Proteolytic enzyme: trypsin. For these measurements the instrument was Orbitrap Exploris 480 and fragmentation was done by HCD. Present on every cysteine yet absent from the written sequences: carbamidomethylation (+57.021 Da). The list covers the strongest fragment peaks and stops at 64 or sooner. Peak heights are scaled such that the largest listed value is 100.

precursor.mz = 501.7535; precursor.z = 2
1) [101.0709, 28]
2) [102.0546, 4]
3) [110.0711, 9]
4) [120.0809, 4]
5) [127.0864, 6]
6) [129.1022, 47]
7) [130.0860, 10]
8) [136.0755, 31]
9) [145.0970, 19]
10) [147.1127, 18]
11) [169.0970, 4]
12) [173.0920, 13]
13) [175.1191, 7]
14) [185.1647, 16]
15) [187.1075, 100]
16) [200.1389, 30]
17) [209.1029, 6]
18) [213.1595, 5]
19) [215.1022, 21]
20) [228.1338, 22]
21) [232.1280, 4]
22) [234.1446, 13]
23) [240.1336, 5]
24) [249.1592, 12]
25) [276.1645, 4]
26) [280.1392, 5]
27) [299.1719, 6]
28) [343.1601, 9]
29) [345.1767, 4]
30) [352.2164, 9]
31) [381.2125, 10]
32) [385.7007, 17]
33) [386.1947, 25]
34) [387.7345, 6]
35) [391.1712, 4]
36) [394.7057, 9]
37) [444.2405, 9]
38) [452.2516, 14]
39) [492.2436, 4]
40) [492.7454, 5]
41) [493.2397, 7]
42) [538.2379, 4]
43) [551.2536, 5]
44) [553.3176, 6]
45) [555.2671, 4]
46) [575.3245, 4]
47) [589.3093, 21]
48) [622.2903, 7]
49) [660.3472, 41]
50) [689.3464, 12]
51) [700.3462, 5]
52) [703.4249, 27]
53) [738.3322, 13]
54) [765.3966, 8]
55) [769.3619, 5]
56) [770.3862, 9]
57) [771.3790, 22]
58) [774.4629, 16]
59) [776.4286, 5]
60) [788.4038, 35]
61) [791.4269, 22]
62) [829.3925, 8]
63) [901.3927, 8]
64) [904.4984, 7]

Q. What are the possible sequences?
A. {"DVQAHAFSK": 0.99}

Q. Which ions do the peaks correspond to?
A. 101.0709 Q immonium, 110.0711 H immonium, 120.0809 F immonium, 129.1022 y1-H2O, 130.0860 y1-NH3, 147.1127 y1, 187.1075 a2, 200.1389 internal-VQ-CO, 209.1029 internal-AH, 215.1022 b2, 228.1338 internal-VQ, 234.1446 y2, 280.1392 internal-AHA, 299.1719 internal-VQA, 343.1601 b3, 381.2125 y3, 385.7007 y7-H2O^2+, 386.1947 y7-NH3^2+, 394.7057 y7^2+, 444.2405 y8^2+, 452.2516 y4, 492.7454 parent-H2O^2+, 493.2397 parent-NH3^2+, 551.2536 b5, 589.3093 y5, 622.2903 b6, 660.3472 y6, 769.3619 b7, 770.3862 y7-H2O, 771.3790 y7-NH3, 788.4038 y7

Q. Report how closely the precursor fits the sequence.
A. Calculation gives m/z 501.7538, hence an error of -0.6 ppm.

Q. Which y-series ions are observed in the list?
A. y1, y2, y3, y4, y5, y6, y7 and y8.